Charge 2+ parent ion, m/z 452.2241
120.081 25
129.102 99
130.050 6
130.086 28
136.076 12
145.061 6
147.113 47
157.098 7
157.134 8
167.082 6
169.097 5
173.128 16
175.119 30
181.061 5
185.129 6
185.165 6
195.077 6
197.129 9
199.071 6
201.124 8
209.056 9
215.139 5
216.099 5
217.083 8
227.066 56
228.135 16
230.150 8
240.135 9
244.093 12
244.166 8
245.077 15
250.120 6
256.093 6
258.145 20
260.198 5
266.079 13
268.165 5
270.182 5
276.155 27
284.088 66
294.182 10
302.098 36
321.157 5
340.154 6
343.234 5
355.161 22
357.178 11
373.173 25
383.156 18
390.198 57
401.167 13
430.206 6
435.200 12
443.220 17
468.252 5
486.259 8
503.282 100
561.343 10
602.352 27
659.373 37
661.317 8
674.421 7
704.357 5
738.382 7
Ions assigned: 129.102 y1-H2O; 130.050 a1; 130.086 y1-NH3; 145.061 SG internal; 147.113 y1; 157.098 GV internal; 216.099 NE-CO internal; 217.083 a2; 227.066 b2-H2O; 228.135 IN internal; 244.093 NE internal; 245.077 b2; 258.145 y2-H2O; 270.182 GVI internal; 276.155 y2; 284.088 b3-H2O; 302.098 b3; 357.178 INE internal; 373.173 y3-NH3; 383.156 b4-H2O; 390.198 y3; 401.167 b4; 443.220 parent-H2O++; 486.259 y4-NH3; 503.282 y4; 602.352 y5; 659.373 y6
Peptide call: (fo)-ESGVINEK (85%); alternatively another sequence or form (15%)
Formula: C37H62N10O16 | Theoretical neutral mass: 902.4345 Da | Cleavages seen: 6 of 7 | Observed mass: 902.434 Da | Residues the ladder does not order: E1-S2

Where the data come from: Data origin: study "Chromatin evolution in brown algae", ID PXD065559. Sample details: organism: Undaria pinnatifida; medium: Provasoli enriched seawater; extract: acid-extracted histones, in-gel trypsin digest; method: Orbitrap Astral, data-dependent acquisition. Proteins were cut into peptides with trypsin. Fragmented by HCD.